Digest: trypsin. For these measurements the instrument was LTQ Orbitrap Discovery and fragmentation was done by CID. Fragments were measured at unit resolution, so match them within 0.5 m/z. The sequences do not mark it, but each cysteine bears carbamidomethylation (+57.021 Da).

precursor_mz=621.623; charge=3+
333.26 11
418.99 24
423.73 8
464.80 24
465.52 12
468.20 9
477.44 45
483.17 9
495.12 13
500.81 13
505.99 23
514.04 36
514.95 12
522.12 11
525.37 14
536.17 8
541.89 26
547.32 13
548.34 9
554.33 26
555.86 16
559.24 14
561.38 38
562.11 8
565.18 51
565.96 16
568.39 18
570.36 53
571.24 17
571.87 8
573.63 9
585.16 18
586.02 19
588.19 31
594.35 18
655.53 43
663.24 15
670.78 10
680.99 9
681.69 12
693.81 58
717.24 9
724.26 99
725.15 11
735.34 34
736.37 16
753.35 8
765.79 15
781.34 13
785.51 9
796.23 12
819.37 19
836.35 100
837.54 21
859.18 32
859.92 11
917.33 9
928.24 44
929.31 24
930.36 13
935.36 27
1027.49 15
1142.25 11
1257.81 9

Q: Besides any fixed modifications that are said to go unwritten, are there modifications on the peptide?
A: Yes. Modification list: cyclisation to pyroglutamate on the N-terminus and oxidation on M9.

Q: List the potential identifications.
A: [-17.0265]-QNKAEGLGM[+15.9949]VTEEGSGEK
Chance of being right: 99%
Other contenders: none in contention

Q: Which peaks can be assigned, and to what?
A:
| m/z | ion |
|---|---|
| 333.26 | y3+ |
| 477.44 | y5+ |
| 735.34 | y7+ |
| 836.35 | y8+ |
| 935.36 | y9+ |
| 468.20 | y9++ |
| 541.89 | y10++ |
| 570.36 | y11++ |
| 655.53 | y13++ |
| 554.33 | b5+ |
| 724.26 | b7+ |
| 781.34 | b8+ |
| 928.24 | b9+ |
| 464.80 | b9++ |
| 1027.49 | b10+ |
| 514.04 | b10++ |
| 565.18 | b11++ |
| 693.81 | b13++ |
| 765.79 | b15++ |
| 859.18 | b17++ |
| 717.24 | y7-H2O+ |
| 536.17 | b5-H2O+ |
| 555.86 | b11-H2O++ |
| 785.51 | b16-H2O++ |
| 819.37 | y16++ or y8-NH3+ |
| 725.15 | b7+ isotope |
| 736.37 | y7+ isotope |
| 837.54 | y8+ isotope |
| 929.31 | b9+ isotope |

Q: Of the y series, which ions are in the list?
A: y3, y5, y7, y8, y9, y10, y11 and y13.

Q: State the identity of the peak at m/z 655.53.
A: It is y13++ at m/z 655.53: the last 13 residues (GLGMVTEEGSGEK), charge 2+.

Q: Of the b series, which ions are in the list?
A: b5, b7, b8, b9, b10, b11, b13, b15 and b17.

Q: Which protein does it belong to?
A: Ryanodine receptor 2 (Ryr2, E9Q401), residues 3810 to 3827.